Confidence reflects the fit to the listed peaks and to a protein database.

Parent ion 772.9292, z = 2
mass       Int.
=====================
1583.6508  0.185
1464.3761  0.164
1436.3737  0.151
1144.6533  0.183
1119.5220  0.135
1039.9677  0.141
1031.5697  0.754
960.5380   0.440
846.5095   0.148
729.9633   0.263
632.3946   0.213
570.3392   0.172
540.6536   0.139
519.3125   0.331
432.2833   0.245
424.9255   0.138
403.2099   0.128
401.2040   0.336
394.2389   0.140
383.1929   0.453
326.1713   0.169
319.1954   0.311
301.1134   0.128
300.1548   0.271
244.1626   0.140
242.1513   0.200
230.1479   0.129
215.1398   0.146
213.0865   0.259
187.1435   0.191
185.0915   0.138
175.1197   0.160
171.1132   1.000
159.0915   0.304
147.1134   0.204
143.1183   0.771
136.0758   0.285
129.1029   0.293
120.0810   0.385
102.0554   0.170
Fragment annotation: 147.11: y1; 319.20: y3; 432.28: y4; 519.31: y5; 632.39: y6; 846.51: y8; 960.54: y9; 1031.57: y10; 1144.65: y11; 171.11: b2; 300.15: b3; 401.20: b4; 129.10: y1-H2O; 230.15: y2-H2O; 383.19: b4-H2O; 143.12: a2; 187.14: TI-CO internal; 215.14: TI internal; 301.11: AND internal; 102.06: E immonium
Best hit: GLETIANDVLSLATK [secure, 99%]
Modifications: none
Matched intensity: 64%
Bonds covered: 11 of 14
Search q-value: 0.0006
From protein: Acetyltransferase component of pyruvate dehydrogenase complex (PAL_GLEAN10009112, L5KKT1)
Location: 534-548
Organism: Pteropus alecto
Observed mass: 1543.844 Da
Order not shown by the fragments: G1-L2, D8-V9, A13-T14

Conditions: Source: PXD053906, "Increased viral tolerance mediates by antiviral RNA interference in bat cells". Sample organism: Pteropus alecto. PaKi cells infected with SINV-GFP (MOI 0.5, 24 h); lysates immunoprecipitated with J2 anti-dsRNA or IgG on Protein A/G beads, eluted in SDS buffer; nanoLC-MS/MS on Easy-nLC 1000 with Q Exactive; label-free intensity quantification. Experimental condition: strain: PaKi (bat kidney cell line); material: cell lysate immunoprecipitate; treatment: Sindbis virus (SINV-GFP) infection; dose: MOI 0.5; time: 24 h post infection; extract: IgG control pull-down. The proteins had been digested by trypsin. Data were collected with HCD fragmentation on Q Exactive HF.